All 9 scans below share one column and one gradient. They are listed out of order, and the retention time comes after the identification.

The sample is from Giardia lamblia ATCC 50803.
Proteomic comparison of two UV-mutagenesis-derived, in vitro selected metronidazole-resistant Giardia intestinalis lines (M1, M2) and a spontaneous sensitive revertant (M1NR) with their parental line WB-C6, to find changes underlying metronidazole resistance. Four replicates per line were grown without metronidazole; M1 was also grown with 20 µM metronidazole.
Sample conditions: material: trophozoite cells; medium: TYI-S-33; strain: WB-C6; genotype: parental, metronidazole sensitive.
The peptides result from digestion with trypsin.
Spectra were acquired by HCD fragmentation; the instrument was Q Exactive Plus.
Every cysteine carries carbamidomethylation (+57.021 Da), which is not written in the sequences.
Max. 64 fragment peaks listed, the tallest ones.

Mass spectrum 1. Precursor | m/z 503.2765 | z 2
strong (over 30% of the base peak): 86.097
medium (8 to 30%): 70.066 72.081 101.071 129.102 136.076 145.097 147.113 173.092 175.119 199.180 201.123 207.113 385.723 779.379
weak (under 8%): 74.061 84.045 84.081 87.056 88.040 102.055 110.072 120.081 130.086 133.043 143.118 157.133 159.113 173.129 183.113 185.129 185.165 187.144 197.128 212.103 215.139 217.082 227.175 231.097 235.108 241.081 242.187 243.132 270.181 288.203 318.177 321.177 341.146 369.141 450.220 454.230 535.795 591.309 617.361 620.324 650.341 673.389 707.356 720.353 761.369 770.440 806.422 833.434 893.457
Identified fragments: 147.113 (y1 +K), 321.177 (y3 +SS), 450.220 (y4 +E), 650.341 (y6 +SI), 779.379 (y7 +E), 227.175 (b2 +LI), 129.102 (y1-H2O), 130.086 (y1-NH3), 761.369 (y7-H2O), 199.180 (a2), 84.045 (immonium E-H2O), 84.081 (immonium K-NH3), 86.097 (immonium L/I), 102.055 (immonium E)
ID: LIESIESSK
ID confidence: confident
Another precursor seems to contribute: LSVSSATDVK (2+, m/z 503.78): 201.123 (b2), 620.324 (y6), 707.356 (y7), 806.422 (y8), 893.457 (y9)
Recorded at 35.3 min

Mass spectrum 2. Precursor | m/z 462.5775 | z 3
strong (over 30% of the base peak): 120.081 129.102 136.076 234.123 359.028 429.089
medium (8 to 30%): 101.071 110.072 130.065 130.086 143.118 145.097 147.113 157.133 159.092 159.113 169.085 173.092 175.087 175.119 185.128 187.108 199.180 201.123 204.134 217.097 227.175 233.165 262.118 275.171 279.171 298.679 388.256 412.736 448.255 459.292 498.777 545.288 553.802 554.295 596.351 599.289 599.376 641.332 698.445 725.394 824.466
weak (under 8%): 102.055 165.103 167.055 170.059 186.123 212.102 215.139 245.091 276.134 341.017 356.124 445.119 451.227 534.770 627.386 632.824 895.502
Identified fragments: 147.113 (y1 +K), 204.134 (y2 +G), 275.171 (y3 +A), 388.256 (y4 +L), 459.292 (y5 +A), 596.351 (y6 +H), 298.679 (y6++), 725.394 (y7 +E), 824.466 (y8 +V), 412.736 (y8++), 895.502 (y9 +A), 448.255 (y9++), 498.777 (y10++ +T), 262.118 (b2 +NF), 129.102 (y1-H2O), 130.086 (y1-NH3), 186.123 (y2-H2O), 187.108 (y2-NH3), 553.802 (y11-H2O++), 554.295 (y11-NH3++), 245.091 (b2-NH3), 234.123 (a2), 145.097 (internal TA-CO), 157.133 (internal AL-CO), 173.092 (internal TA), 185.128 (internal AL), 276.134 (internal FQ), 451.227 (internal EHAL), 101.071 (immonium Q), 102.055 (immonium E), 110.072 (immonium H), 120.081 (immonium F)
ID: NFQTAVEHALAGK
ID confidence: confident
Recorded at 72.2 min

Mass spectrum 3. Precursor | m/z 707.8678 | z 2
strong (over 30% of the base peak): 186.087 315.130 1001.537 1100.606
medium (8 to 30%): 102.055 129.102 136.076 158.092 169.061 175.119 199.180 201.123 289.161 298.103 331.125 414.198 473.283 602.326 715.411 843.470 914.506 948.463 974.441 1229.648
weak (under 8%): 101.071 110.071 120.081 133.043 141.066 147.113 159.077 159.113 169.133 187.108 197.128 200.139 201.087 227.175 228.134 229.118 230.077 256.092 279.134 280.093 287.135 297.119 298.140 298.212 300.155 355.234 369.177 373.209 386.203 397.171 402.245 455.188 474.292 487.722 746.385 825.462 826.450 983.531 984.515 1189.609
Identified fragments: 175.119 (y1 +R), 289.161 (y2 +N), 402.245 (y3 +L), 473.283 (y4 +A), 602.326 (y5 +E), 715.411 (y6 +I), 843.470 (y7 +Q), 914.506 (y8 +A), 1001.537 (y9 +S), 1100.606 (y10 +V), 1229.648 (y11 +E), 186.087 (b2 +NA), 315.130 (b3 +E), 414.198 (b4 +V), 825.462 (y7-H2O), 983.531 (y9-H2O), 984.515 (y9-NH3), 169.061 (b2-NH3), 297.119 (b3-H2O), 298.103 (b3-NH3), 397.171 (b4-NH3), 158.092 (a2), 287.135 (a3), 386.203 (a4), 141.066 (internal SA-H2O), 159.077 (internal SA), 159.113 (internal VS-CO), 187.108 (internal VS), 200.139 (internal LN-CO), 201.087 (internal AE), 201.123 (internal EV-CO), 228.134 (internal LN), 229.118 (internal EV), 300.155 (internal AEV), 101.071 (immonium Q), 102.055 (immonium E)
ID: NAEVSAQIEALNR
ID confidence: confident
Recorded at 55.4 min

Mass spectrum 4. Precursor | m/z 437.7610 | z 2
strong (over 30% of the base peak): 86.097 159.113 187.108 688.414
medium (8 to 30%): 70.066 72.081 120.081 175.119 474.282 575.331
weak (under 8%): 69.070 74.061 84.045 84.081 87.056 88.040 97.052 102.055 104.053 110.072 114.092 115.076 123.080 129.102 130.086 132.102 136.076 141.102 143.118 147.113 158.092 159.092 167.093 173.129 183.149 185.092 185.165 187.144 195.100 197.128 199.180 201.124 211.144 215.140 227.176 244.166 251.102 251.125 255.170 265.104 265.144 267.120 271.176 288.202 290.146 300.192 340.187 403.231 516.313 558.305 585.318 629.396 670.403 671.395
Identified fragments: 175.119 (y1 +R), 288.202 (y2 +I), 474.282 (y3 +W), 575.331 (y4 +T), 688.414 (y5 +L), 187.108 (b2 +SV), 300.192 (b3 +L), 158.092 (y1-NH3), 271.176 (y2-NH3), 558.305 (y4-NH3), 670.403 (y5-H2O), 159.113 (a2), 187.144 (internal LT-CO), 197.128 (internal LT-H2O), 215.140 (internal LT), 72.081 (immonium V), 74.061 (immonium T), 86.097 (immonium L/I), 159.092 (immonium W)
ID: SVLTWIR
ID confidence: confident
Recorded at 69.9 min

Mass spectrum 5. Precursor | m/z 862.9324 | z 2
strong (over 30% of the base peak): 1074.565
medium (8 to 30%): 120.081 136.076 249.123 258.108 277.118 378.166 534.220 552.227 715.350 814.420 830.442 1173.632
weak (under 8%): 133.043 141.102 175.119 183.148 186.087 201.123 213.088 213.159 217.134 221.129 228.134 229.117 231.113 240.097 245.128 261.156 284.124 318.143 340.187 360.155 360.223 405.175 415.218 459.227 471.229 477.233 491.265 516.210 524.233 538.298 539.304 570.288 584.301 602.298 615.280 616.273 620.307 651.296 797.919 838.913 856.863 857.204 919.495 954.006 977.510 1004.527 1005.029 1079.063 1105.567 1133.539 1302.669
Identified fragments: 261.156 (y3 +GGK), 360.223 (y4 +V), 491.265 (y5 +M), 620.307 (y6 +E), 830.442 (y8 +PI), 977.510 (y9 +F), 1074.565 (y10 +P), 1173.632 (y11 +V), 1302.669 (y12 +E), 552.227 (b5), 651.296 (b6 +V), 1105.567 (b10), 602.298 (y6-H2O), 258.108 (b3-H2O), 405.175 (b4-H2O), 534.220 (b5-H2O), 524.233 (a5), 201.123 (internal EV-CO), 217.134 (internal PF-CO), 221.129 (internal TF-CO), 229.117 (internal EV), 231.113 (internal MV), 245.128 (internal PF), 249.123 (internal TF), 277.118 (internal FE), 340.187 (internal PIE), 360.155 (internal EMV), 378.166 (internal TFE), 471.229 (internal PIEM), 477.233 (internal TFEV), 715.350 (internal PFPIEM), 120.081 (immonium F)
ID: SSTFEVPFPIEMVGGK
ID confidence: confident
Recorded at 101.7 min

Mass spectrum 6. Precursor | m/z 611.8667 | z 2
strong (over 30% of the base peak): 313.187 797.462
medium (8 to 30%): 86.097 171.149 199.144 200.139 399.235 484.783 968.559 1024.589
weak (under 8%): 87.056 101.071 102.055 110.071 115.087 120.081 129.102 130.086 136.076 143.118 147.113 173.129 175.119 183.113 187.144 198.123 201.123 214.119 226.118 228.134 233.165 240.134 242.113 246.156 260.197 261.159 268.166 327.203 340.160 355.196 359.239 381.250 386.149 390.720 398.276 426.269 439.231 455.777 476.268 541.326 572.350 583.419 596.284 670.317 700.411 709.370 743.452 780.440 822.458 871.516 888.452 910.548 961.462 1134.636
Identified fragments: 175.119 (y1 +R), 246.156 (y2 +A), 359.239 (y3 +L), 572.350 (y5 +NV), 700.411 (y6 +Q), 797.462 (y7 +P), 399.235 (y7++), 910.548 (y8 +I), 455.777 (y8++), 1024.589 (y9 +N), 199.144 (b2 +VV), 313.187 (b3 +N), 426.269 (b4 +I), 780.440 (y7-NH3), 390.720 (y7-NH3++), 171.149 (a2), 398.276 (a4), 198.123 (internal PQ-CO), 200.139 (internal NI-CO), 214.119 (internal VN), 226.118 (internal PQ), 228.134 (internal NI), 327.203 (internal VNI), 340.160 (internal PQN), 439.231 (internal PQNV), 86.097 (immonium L/I), 87.056 (immonium N), 101.071 (immonium Q)
ID: VVNIPQNVLAR
ID confidence: confident
Recorded at 61.3 min

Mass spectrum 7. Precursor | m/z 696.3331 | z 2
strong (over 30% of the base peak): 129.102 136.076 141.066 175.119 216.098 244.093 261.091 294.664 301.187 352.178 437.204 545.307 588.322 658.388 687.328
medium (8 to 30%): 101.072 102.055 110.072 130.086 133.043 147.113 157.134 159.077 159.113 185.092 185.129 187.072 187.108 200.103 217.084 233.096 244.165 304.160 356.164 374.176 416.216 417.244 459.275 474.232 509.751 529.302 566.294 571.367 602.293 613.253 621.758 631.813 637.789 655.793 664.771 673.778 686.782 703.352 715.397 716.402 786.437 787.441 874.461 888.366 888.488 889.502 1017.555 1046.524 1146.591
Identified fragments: 175.119 (y1 +R), 459.275 (y4 +GAR), 588.322 (y5 +E), 703.352 (y6 +D), 352.178 (y6++), 509.751 (y9++ +LSD), 566.294 (y10++ +I), 631.813 (y11++ +M), 261.091 (b2 +EM), 374.176 (b3 +I), 356.164 (b3-H2O), 102.055 (a1), 233.096 (a2), 687.328 (prec-H2O++)
ID: EMILSDDEGARR
ID confidence: confident
Recorded at 35.8 min

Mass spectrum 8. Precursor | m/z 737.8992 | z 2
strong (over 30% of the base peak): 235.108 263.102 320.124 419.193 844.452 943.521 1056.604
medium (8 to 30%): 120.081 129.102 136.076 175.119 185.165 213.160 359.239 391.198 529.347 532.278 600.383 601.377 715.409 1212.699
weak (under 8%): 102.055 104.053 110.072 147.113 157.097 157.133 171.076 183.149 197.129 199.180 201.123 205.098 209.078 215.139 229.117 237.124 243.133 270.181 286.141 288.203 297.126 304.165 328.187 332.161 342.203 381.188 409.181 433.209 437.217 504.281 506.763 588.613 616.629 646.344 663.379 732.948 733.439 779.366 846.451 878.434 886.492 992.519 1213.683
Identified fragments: 175.119 (y1 +R), 288.203 (y2 +L), 359.239 (y3 +A), 529.347 (y5 +GI), 600.383 (y6 +A), 715.409 (y7 +D), 844.452 (y8 +E), 943.521 (y9 +V), 1056.604 (y10 +L), 1212.699 (y12 +GV), 263.102 (b2 +DF), 320.124 (b3 +G), 419.193 (b4 +V), 532.278 (b5 +L), 235.108 (a2), 391.198 (a4), 504.281 (a5), 129.102 (internal GV-CO), 157.097 (internal GV), 185.165 (internal VL-CO), 201.123 (internal VE-CO), 205.098 (internal FG), 213.160 (internal VL), 229.117 (internal VE), 270.181 (internal GVL), 304.165 (internal FGV), 342.203 (internal LVE), 102.055 (immonium E), 120.081 (immonium F)
ID: DFGVLVEDAGIALR
ID confidence: confident
Recorded at 106.2 min

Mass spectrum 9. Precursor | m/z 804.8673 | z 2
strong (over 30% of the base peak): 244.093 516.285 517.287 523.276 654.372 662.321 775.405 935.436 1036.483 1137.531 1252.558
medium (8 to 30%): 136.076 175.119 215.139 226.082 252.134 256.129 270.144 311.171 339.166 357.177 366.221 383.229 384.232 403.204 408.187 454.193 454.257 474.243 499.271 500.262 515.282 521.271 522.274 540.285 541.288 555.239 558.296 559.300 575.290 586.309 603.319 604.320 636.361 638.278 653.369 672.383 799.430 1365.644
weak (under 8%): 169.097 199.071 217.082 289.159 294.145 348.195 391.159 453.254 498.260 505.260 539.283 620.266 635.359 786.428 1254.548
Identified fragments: 175.119 (y1 +R), 289.159 (y2 +N), 403.204 (y3 +N), 474.243 (y4 +A), 575.290 (y5 +T), 662.321 (y6 +S), 775.405 (y7 +I), 935.436 (y8 +C), 1036.483 (y9 +T), 1137.531 (y10 +T), 1252.558 (y11 +D), 1365.644 (y12 +L), 244.093 (b2 +EN), 357.177 (b3 +L), 226.082 (b2-H2O), 339.166 (b3-H2O), 454.193 (b4-H2O), 555.239 (b5-H2O), 199.071 (internal DT-H2O), 217.082 (internal DT)
ID: ENLDTTCISTANNR
ID confidence: confident
Recorded at 40.9 min